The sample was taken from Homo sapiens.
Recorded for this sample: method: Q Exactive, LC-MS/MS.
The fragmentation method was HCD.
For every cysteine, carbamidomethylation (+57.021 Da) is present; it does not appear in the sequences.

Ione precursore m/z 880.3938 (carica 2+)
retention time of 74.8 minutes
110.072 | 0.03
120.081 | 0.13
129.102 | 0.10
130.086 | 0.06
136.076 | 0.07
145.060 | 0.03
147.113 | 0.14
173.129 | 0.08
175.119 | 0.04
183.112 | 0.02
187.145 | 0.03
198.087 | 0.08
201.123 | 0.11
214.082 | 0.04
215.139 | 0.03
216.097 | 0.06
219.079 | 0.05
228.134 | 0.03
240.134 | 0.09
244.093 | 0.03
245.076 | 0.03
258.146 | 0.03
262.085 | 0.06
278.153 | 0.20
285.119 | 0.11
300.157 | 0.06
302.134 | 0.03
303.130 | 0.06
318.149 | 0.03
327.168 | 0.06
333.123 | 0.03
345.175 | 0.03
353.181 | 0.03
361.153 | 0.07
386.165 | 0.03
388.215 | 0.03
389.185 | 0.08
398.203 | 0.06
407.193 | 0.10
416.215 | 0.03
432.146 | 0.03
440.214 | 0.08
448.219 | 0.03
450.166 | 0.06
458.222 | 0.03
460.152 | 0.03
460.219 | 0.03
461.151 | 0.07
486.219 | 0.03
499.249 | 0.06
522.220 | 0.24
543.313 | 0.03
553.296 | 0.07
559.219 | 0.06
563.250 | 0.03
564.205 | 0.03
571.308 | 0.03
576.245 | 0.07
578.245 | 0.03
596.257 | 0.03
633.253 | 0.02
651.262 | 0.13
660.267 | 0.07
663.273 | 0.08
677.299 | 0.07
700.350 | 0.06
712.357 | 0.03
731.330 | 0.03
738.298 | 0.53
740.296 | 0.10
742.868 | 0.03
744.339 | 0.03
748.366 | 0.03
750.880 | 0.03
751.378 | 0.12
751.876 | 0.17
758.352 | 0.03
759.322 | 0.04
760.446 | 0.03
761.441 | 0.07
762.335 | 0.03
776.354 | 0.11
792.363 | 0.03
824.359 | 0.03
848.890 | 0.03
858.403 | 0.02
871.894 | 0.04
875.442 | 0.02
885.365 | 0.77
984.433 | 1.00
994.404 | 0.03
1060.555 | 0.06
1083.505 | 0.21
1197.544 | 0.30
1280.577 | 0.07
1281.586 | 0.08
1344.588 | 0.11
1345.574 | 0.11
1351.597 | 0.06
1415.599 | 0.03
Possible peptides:
#1 LSGSAM[Oxidation]NVVFSEDEMK 90%
Elemental formula: C73H118N18O28S2; Share of listed intensity explained: 71%; From protein: Carbamoyl-phosphate synthase [ammonia], mitochondrial (CPS1, P31327); Position in protein: 1134-1149; Order taken from the database: L1-S2
Ion assignments:
mz,ion
147.113,y1
278.153,y2
407.193,y3
522.220,y4
651.262,y5
738.298,y6
885.365,y7
984.433,y8
1083.505,y9
1197.544,y10
1344.588,y11
1415.599,y12
201.123,b2
258.146,b3
345.175,b4
416.215,b5
563.250,b6
677.299,b7
776.354,b8
875.442,b9
129.102,y1-H2O
130.086,y1-NH3
389.185,y3-H2O
633.253,y5-H2O
1280.577,y11-CH4SO
183.112,b2-H2O
240.134,b3-H2O
327.168,b4-H2O
398.203,b5-H2O
499.249,b6-CH4SO
660.267,b7-NH3
758.352,b8-H2O
759.322,b8-NH3
858.403,b9-NH3
173.129,a2
748.366,a8
871.894,precursor-NH3^2
145.060,internal SG
198.087,internal GSA-H2O
216.097,internal GSA
219.079,internal AM[Oxidation]
245.076,internal ED
262.085,internal M[Oxidation]N
303.130,internal SGSA
333.123,internal AM[Oxidation]N
361.153,internal M[Oxidation]NV
461.151,internal SEDE
120.081,imm. F
1281.586,y11-CH4SO iso1